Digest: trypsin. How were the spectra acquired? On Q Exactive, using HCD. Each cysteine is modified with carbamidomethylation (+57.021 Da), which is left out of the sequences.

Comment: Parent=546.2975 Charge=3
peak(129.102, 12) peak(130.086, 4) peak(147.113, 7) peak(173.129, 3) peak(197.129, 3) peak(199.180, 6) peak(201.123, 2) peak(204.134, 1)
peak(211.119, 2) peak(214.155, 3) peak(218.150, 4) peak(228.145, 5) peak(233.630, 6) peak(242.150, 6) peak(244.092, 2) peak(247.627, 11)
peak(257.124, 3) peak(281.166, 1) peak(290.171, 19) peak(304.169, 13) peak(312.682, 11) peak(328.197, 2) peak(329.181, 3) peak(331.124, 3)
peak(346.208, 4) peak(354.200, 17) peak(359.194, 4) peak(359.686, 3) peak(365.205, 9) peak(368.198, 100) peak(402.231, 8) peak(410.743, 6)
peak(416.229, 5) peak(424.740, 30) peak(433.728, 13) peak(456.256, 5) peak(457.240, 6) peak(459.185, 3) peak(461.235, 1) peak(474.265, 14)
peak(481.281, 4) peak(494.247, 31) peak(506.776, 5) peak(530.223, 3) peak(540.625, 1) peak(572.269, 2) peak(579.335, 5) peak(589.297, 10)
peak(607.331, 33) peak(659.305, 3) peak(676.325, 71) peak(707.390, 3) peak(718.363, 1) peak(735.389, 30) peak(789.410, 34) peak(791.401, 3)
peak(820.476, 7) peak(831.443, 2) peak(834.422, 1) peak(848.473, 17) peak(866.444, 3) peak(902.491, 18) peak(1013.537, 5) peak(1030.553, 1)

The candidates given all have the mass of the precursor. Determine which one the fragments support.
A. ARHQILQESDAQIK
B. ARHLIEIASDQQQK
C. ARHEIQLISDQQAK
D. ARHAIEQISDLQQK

C, peptide ARHEIQLISDQQAK. Matched b and y ions stand at 3 for A, 3 for B, 20 for C and 7 for D.

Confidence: confident
Interpreted peaks:
| m/z | ion |
|---|---|
| 129.102 | y1-H2O |
| 130.086 | y1-NH3 |
| 147.113 | y1 |
| 201.123 | y2-NH3 |
| 211.119 | b2-NH3 |
| 214.155 | internal IQ-CO |
| 218.150 | y2 |
| 228.145 | b2 |
| 242.150 | internal IQ |
| 244.092 | internal DQ |
| 247.627 | b4²⁺ |
| 257.124 | internal QQ |
| 304.169 | b5²⁺ |
| 328.197 | y3-H2O |
| 329.181 | y3-NH3 |
| 331.124 | internal SDQ |
| 346.208 | y3 |
| 359.194 | b6-H2O²⁺ |
| 359.686 | b6-NH3²⁺ |
| 365.205 | b3 |
| 368.198 | b6²⁺ |
| 416.229 | b7-NH3²⁺ |
| 424.740 | b7²⁺ |
| 456.256 | y4-H2O |
| 457.240 | y4-NH3 |
| 459.185 | internal SDQQ |
| 474.265 | y4 |
| 481.281 | b8²⁺ |
| 494.247 | b4 |
| 506.776 | y9-H2O²⁺ |
| 540.625 | precursor-NH3³⁺ |
| 572.269 | y5-NH3 |
| 579.335 | a5 |
| 589.297 | y5 |
| 607.331 | b5 |
| 659.305 | y6-NH3 |
| 676.325 | y6 |
| 707.390 | a6 |
| 718.363 | b6-NH3 |
| 735.389 | b6 |
| 789.410 | y7 |
| 820.476 | a7 |
| 831.443 | b7-NH3 |
| 848.473 | b7 |
| 902.491 | y8 |
| 1030.553 | y9 |